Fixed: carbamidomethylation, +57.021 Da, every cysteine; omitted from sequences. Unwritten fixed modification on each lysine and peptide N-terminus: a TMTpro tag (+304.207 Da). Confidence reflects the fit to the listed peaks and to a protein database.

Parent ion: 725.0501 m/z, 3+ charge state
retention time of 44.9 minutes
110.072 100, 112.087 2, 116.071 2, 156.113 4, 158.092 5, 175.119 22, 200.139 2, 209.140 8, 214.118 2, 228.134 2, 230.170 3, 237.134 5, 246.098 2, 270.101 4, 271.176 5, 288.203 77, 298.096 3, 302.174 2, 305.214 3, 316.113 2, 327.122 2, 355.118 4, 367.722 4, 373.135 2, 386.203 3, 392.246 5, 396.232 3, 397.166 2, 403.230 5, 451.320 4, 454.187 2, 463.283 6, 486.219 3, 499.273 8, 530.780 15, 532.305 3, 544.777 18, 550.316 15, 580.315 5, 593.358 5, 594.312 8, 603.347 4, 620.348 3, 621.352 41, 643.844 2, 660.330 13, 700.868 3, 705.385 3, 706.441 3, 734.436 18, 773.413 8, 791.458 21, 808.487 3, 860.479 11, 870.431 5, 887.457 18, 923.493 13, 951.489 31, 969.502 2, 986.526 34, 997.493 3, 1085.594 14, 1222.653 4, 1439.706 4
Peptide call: SASAIGCHVVNIGAEDLR (99%)
Modifications: only the fixed ones
Calculated monoisotopic mass: 2172.1282 Da
Mass error: +0.1 ppm
Share of listed intensity explained: 88%
Backbone bonds with an ion: 15 of 17
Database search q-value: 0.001
Taxon: Homo sapiens
Measured neutral mass: 2172.128 Da
Termini: one end was not made by the enzyme
Fragment ions:
m/z 175.12: y1 +R
m/z 288.20: y2 +L
m/z 403.23: y3 +D
m/z 660.33: y6 +GAE
m/z 773.41: y7 +I
m/z 887.46: y8 +N
m/z 986.53: y9 +V
m/z 1085.59: y10 +V
m/z 1222.65: y11 +H
m/z 1439.71: y13 +GC
m/z 392.25: b1 +S
m/z 463.28: b2 +A
m/z 550.32: b3 +S
m/z 621.35: b4 +A
m/z 734.44: b5 +I
m/z 791.46: b6 +G
m/z 951.49: b7 +C
m/z 544.78: b8^2 +H
m/z 594.31: b9^2 +V
m/z 643.84: b10^2 +V
m/z 700.87: b11^2 +N
m/z 158.09: y1-17
m/z 271.18: y2-17
m/z 386.20: y3-17
m/z 870.43: y8-17
m/z 969.50: y9-17
m/z 532.31: b3-18
m/z 603.35: b4-18
m/z 593.36: a4
m/z 706.44: a5
m/z 923.49: a7
m/z 200.14: int NI-28
m/z 209.14: int HV-28
m/z 214.12: int VN
m/z 228.13: int NI
m/z 237.13: int HV
m/z 270.10: int CH-28
m/z 298.10: int CH
m/z 316.11: int AED
m/z 355.12: int GCH
m/z 373.14: int GAED
m/z 397.17: int CHV
m/z 454.19: int GCHV
m/z 110.07: Imm-H
m/z 112.09: Imm-R-17
m/z 305.21: cleaved tag

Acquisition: The sample material stems from Homo sapiens. Time-resolved IMPRINTS-CETSA was used to profile changes in protein thermal stability and abundance in HEK293 cells treated with urolithin. Cells from three biological replicates treated with DMSO or urolithin for 30 min, 2 h, 6 h and 12 h were heated and multiplexed with TMT16 labels, and each multiplex was fractionated before LC-MS. Experimental condition: strain: HEK293; material: cells; fraction: 8. The digest was prepared with trypsin. Instrument = Q Exactive; fragmentation = HCD.